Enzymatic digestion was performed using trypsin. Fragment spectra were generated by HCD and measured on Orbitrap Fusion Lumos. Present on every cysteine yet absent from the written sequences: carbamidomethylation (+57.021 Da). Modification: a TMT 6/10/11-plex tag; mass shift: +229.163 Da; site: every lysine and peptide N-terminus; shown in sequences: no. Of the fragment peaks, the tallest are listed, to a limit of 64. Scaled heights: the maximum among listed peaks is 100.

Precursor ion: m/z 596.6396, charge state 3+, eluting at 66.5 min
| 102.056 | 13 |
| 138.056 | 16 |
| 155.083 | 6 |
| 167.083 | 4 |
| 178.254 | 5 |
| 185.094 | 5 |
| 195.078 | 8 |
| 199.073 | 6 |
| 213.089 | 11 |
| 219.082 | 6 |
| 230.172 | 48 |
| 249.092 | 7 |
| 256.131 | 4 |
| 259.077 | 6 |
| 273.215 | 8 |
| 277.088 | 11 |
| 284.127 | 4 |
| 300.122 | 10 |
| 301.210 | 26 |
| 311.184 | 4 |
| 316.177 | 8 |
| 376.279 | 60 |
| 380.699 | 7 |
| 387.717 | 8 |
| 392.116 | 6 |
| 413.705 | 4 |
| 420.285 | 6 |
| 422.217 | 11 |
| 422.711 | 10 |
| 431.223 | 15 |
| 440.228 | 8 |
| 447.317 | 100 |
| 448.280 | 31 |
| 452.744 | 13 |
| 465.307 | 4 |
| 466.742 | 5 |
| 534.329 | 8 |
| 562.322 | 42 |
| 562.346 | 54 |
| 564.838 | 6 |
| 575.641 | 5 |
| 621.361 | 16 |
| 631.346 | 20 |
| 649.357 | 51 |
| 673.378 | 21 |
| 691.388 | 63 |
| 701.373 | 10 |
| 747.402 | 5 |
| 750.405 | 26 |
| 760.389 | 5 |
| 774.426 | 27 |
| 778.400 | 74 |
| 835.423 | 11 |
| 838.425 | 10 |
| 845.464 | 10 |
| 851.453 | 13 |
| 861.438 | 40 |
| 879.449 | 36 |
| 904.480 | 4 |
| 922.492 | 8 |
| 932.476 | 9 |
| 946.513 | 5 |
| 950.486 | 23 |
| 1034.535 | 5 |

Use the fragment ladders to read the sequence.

For precursor m/z 596.6396 and charge 3+: neutral mass 1786.897 Da.

y ladder, starting at 19.018 for water plus a proton, read from the C-terminus:
y1 376.279: +357.261 = K(+229.16)
y2 447.317: +71.038 = A
y3 562.346: +115.029 = D
y4 691.388: +129.042 = E
y5 838.425: +147.037 = M(+15.99)
MH+ minus the last y ion: 949.48 = an unresolved gap

Reading the b ions from the N-terminus, with a proton (1.007) as the start:
b1 301.210: +300.203 = A with the terminal +229.16
b2 448.280: +147.070 = F
b3 562.322: +114.042 = N
b4 649.357: +87.035 = S
b5 778.400: +129.043 = E
b6 879.449: +101.049 = T
b7 950.486: +71.037 = A

The matched sequence, AFNSETAM(ox)EDAK, has a theoretical mass of 1786.881 Da.

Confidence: 0.99
Interpreted peaks: 447.317 = y2, 778.400 = b5, 691.388 = y4, 376.279 = y1, 562.346 = y3, 649.357 = b4, 230.172 = tag ion, 562.322 = b3, 861.438 = b6-H2O, 879.449 = b6, 448.280 = b2, 774.426 = y5-CH4SO, 750.405 = a5, 301.210 = b1, 950.486 = b7, 673.378 = y4-H2O, 631.346 = b4-H2O, 621.361 = a4, 851.453 = a6, 102.056 = imm(E), 277.088 = internal M(ox)E, 845.464 = y6-CH4SO, 838.425 = y5, 932.476 = b7-H2O, 922.492 = a7, 534.329 = a3, 273.215 = a1, 249.092 = internal M(ox)E-CO, 259.077 = internal M(ox)E-H2O, 420.285 = a2, 219.082 = internal AM(ox), 392.116 = internal M(ox)ED, 946.513 = y7-CH4SO, 760.389 = b5-H2O